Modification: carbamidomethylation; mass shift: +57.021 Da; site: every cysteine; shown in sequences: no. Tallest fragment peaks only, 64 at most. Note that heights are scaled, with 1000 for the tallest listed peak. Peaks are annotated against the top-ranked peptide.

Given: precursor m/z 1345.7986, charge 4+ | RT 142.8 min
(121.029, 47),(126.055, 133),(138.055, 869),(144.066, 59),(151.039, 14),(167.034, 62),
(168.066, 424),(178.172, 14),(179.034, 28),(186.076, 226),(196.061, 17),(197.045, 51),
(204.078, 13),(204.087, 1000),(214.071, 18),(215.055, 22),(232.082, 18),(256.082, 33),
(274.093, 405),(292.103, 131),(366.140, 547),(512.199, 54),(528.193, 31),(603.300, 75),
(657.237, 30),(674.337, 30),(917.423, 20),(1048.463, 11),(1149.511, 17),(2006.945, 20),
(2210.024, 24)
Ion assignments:
ion	m/z
y5	603.300
y6	674.337
y8	917.423
y9	1048.463
y10	1149.511
HexNAc fragment oxonium	138.055
HexNAc fragment oxonium	144.066
HexNAc-2H2O oxonium	168.066
HexNAc-H2O oxonium	186.076
HexNAc oxonium	204.087
NeuAc-H2O oxonium	274.093
NeuAc oxonium	292.103
HexHexNAc oxonium	366.140
HexHexNAcFuc oxonium	512.199
Hex2HexNAc oxonium	528.193
HexHexNAcNeuAc oxonium	657.237
Y0	2006.945
Y1	2210.024
Shortlist:
1) AVISMLNETMNEAPEETK plus an N-glycan near 3373 Da; its composition is open, fairly high, 90%
Neutral mass: 5379.165 Da

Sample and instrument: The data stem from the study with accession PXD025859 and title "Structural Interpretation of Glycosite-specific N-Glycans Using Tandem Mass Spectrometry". The sample: organism: Mus musculus; material: brain; treatment: untreated; extract: C18 desalting, MAX then HILIC glycopeptide enrichment. Cleavage enzyme: trypsin. Fragmentation: HCD; instrument: Orbitrap Fusion Lumos.